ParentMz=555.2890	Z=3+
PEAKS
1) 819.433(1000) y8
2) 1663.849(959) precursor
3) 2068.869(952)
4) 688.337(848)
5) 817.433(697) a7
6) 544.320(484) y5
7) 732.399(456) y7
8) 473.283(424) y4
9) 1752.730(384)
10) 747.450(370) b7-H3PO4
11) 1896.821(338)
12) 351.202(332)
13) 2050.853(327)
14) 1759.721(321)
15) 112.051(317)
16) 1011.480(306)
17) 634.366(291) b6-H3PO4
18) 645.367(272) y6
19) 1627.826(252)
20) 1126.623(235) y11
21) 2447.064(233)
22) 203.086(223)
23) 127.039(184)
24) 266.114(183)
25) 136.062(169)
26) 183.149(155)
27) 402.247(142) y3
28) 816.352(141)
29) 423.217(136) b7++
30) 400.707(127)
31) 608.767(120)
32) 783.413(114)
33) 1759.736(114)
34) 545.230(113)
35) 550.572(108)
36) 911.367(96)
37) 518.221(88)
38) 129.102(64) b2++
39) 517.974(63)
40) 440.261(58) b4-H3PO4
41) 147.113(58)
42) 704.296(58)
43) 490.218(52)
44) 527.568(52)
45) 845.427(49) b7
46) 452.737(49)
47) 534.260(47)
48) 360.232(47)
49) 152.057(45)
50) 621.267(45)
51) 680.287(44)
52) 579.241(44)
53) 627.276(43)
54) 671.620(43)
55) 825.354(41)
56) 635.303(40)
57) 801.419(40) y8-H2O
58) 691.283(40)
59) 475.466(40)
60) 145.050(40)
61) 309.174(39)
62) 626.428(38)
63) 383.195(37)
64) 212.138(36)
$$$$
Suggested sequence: KKNS[Phospho]PPISSTAAQVR
Confidence: 99%
Monoisotopic mass: 1662.8454 Da
Matched intensity: 43%
Bond coverage: 8 of 14
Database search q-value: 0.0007
Neutral mass: 1662.845 Da
Residues whose order the peaks leave open: N3-S4, P5-I7, Q13-R15

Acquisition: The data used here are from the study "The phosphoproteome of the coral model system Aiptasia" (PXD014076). Sample origin: Exaiptasia diaphana. Sample conditions: material: whole anemones; extract: TiO2 phosphopeptide enrichment after high pH fractionation. Protein cleavage by trypsin. These are deconvoluted peaks, so an ion of higher charge, the precursor included, can appear at its 1+ m/z.